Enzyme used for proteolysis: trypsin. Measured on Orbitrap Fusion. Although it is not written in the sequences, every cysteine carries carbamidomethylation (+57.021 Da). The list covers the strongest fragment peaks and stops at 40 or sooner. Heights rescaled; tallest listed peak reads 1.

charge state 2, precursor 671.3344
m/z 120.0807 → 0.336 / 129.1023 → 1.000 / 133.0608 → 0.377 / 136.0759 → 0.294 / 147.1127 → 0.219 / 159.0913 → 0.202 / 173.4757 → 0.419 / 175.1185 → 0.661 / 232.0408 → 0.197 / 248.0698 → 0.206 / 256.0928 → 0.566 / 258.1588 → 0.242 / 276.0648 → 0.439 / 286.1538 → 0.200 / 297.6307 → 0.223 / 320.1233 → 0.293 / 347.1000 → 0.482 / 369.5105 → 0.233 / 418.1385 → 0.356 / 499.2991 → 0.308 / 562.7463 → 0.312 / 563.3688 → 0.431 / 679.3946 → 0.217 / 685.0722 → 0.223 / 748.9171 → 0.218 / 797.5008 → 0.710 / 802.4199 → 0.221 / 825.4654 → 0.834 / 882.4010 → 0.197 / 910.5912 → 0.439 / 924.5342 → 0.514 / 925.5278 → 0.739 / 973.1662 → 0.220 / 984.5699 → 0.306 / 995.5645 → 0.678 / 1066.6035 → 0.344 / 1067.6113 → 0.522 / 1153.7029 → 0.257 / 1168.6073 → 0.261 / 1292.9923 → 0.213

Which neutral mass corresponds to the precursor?
The value is 1340.654 Da, the product of (m/z − 1.00728) and 2.

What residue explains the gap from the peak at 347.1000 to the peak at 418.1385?
The gap equals 71.0385 and corresponds to alanine (A), which has a residue mass of 71.0371.

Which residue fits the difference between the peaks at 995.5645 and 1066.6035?
Difference 71.0390, in line with alanine (A) (residue mass 71.0371).

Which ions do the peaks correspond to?
175.12 y1 +R
563.37 y4 +KFI
825.47 y6 +FD
924.53 y7 +V
995.56 y8 +A
1066.60 y9 +A
276.06 b2 +DC
347.10 b3 +A
418.14 b4 +A
248.07 a2
120.08 imm F

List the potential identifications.
1. DCAAVFDKFIR | 99%